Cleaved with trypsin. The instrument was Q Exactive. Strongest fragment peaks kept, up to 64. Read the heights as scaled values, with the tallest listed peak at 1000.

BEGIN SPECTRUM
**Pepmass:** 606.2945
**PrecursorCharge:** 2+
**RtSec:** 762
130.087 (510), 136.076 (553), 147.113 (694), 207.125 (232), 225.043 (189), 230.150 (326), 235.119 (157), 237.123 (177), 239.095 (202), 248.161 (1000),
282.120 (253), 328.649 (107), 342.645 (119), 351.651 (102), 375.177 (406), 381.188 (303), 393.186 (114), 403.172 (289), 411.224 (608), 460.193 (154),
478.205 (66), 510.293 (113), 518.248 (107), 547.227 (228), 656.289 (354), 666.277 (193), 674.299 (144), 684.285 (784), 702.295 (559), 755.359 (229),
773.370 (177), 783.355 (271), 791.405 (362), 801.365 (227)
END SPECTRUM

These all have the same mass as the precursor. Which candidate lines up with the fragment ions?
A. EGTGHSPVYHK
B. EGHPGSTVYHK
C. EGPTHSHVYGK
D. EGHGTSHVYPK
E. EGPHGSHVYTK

E fits best. The b and y ions that match come to 2 for A, 4 for B, 1 for C, 1 for D and 9 for E.

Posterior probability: 0.99
Annotated peaks: 147.113 is y1, 248.161 is y2, 411.224 is y3, 510.293 is y4, 791.405 is y7, 478.205 is b5, 702.295 is b7, 351.651 is b7^2, 801.365 is b8, 130.087 is y1-17, 230.150 is y2-18, 403.172 is b4-18, 460.193 is b5-18, 547.227 is b6-18, 684.285 is b7-18, 342.645 is b7-18^2, 783.355 is b8-18, 674.299 is a7, 773.370 is a8, 207.125 is PH-28 internal, 235.119 is PH internal, 282.120 is HGS internal, 381.188 is GSHV internal, 136.076 is Y immonium